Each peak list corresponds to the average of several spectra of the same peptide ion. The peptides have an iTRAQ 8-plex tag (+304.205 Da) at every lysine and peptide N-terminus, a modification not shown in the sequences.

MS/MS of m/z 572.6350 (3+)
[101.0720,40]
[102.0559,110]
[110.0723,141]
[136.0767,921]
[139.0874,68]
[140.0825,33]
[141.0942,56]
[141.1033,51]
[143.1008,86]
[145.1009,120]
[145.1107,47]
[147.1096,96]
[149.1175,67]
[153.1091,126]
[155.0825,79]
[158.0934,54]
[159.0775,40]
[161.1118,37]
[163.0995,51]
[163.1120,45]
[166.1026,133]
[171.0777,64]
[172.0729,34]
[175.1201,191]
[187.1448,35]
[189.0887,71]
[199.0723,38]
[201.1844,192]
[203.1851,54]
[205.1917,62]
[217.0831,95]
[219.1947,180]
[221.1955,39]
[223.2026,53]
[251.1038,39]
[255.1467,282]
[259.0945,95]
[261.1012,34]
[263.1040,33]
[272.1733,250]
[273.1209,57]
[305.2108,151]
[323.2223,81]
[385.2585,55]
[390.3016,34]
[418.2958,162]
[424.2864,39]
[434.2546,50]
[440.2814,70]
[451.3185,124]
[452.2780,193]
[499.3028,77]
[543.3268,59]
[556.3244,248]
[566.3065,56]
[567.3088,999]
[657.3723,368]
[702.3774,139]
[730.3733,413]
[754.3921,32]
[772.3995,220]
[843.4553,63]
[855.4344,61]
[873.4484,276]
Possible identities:
  FDYLTDTGNLPR, probability 99%
Monoisotopic mass: 1714.8833 Da | Matched intensity: 63% | Cleavages seen: 10 of 11
Peaks accounted for:
ion	m/z
immonium Y	136.0767
y1-NH3	158.0934
int TG	159.0775
int GN	172.0729
y1	175.1201
int TD-CO	189.0887
int TD-H2O	199.0723
int TD	217.0831
y2-NH3	255.1467
y2	272.1733
int TGN	273.1209
cleaved tag	305.2108
y3	385.2585
a1	424.2864
y4	499.3028
y5	556.3244
b2	567.3088
y6	657.3723
a3	702.3774
b3	730.3733
y7-H2O	754.3921
y7	772.3995
b4	843.4553
y8-H2O	855.4344
y8	873.4484

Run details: The sample comes from Escherichia coli. Precursor fragmentation: HCD.